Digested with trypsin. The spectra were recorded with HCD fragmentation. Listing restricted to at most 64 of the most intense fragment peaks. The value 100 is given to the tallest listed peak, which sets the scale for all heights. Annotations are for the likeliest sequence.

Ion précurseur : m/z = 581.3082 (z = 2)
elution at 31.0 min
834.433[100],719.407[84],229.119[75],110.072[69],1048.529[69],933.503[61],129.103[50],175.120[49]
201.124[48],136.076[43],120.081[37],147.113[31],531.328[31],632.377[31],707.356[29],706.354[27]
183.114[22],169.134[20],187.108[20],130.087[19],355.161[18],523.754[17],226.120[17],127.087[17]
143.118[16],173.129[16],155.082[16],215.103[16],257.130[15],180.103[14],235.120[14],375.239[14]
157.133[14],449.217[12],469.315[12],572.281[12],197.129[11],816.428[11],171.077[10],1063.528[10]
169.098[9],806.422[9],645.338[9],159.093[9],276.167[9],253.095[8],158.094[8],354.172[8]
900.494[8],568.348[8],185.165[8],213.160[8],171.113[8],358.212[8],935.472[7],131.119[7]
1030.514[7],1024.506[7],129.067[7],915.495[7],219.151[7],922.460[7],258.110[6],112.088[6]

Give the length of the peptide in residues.
11 residues long.

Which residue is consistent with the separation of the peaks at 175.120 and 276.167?
The difference is 101.047, which corresponds to threonine (T), residue mass 101.048.

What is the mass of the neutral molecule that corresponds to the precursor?
It is 1160.602 Da, since (m/z − 1.00728) × 2 gives that value.

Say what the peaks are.
immonium R-NH3 (112.088), y1-NH3 (158.094), y1 (175.120), int(DV-CO) (187.108), a2 (201.124), int(DV) (215.103), b2 (229.119), y2 (276.167), y3-NH3 (358.212), y3 (375.239), y5 (531.328), y6 (632.377), y7 (719.407), y8-H2O (816.428), y8 (834.433), y9-H2O (915.495), y9 (933.503), y10-H2O (1030.514), y10 (1048.529)

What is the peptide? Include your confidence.
IDVDSTGVVTR (confidence 99%)